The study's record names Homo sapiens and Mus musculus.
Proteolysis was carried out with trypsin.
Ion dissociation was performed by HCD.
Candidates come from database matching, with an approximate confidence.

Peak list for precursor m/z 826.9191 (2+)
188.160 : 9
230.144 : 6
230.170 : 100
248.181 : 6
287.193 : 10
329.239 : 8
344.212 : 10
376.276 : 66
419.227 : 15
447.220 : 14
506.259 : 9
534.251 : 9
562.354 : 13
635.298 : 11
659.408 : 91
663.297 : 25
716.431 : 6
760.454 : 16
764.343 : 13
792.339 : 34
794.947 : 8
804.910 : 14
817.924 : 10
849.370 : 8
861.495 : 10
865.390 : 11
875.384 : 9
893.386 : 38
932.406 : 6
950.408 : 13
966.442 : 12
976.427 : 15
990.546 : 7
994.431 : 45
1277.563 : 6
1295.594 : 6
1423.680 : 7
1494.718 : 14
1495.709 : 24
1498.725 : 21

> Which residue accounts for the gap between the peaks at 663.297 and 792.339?
With a residue mass of 129.043, glutamate (E) matches the gap of 129.042.

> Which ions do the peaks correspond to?
376.276 y(1) +K[TMT6plex], 562.354 y(2) +W, 659.408 y(3) +P, 760.454 y(4) +T, 861.495 y(5) +T, 990.546 y(6) +E, 287.193 b(1) +[TMT6plex]-G, 447.220 b(2) +C[Carbamidomethyl], 534.251 b(3) +S, 663.297 b(4) +E, 792.339 b(5) +E, 893.386 b(6) +T, 994.431 b(7) +T, 1277.563 b(9) +PW, 875.384 b(6)-H2O, 976.427 b(7)-H2O, 419.227 a(2), 506.259 a(3), 635.298 a(4), 764.343 a(5), 865.390 a(6), 966.442 a(7), 230.170 whole tag

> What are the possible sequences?
[TMT6plex]-GC[Carbamidomethyl]SEETTPWK[TMT6plex] - confident

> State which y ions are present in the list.
y1, y2, y3, y4, y5 and y6.

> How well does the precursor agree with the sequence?
Theoretical m/z = 826.9214, thus error = -2.7 ppm.

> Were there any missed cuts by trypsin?
None were missed.

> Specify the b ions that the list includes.
b1, b2, b3, b4, b5, b6, b7 and b9.